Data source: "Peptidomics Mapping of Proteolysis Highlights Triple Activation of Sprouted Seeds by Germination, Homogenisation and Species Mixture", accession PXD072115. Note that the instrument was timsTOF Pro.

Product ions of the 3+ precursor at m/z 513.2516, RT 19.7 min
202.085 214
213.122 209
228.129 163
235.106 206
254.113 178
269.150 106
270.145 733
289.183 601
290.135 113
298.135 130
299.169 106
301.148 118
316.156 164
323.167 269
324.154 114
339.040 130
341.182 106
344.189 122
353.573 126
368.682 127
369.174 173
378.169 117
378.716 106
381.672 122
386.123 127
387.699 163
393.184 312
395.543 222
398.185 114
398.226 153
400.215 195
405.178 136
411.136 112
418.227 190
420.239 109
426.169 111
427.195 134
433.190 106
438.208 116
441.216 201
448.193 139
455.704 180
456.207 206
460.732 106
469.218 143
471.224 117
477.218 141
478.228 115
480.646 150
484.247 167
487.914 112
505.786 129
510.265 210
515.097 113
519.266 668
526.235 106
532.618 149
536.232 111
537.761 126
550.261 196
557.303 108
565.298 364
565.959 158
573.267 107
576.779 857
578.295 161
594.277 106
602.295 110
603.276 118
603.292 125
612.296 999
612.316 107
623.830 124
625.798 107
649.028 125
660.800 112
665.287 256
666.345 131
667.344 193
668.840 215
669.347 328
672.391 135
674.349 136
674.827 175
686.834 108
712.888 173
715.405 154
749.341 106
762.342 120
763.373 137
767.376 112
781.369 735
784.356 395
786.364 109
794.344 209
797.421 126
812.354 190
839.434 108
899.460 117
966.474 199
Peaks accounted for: b2 202.085 | y3 289.183 | b3-NH3 298.135 | internal NIA 299.169 | internal GKD 301.148 | b4-NH3 369.174 | y4-H2O 400.215 | y4 418.227 | b10-H2O++ 478.228 | y10-H2O++ 510.265 | y10++ 519.266 | y5 565.298 | y11++ 576.779 | y12-H2O++ 603.292 | y12++ 612.296 | b13++ 660.800 | y6 666.345 | y13++ 668.840 | y13++ isotope 669.347 | y7 781.369 | y9 966.474
Best candidate: SNIADAGKDTFEAAK
How sure: 0.99
Modifications: none | Bonds covered: 11 of 14 | Measured neutral mass: 1536.733 Da | Stretches of unproven order: S1-N2, G7-K8, A14-K15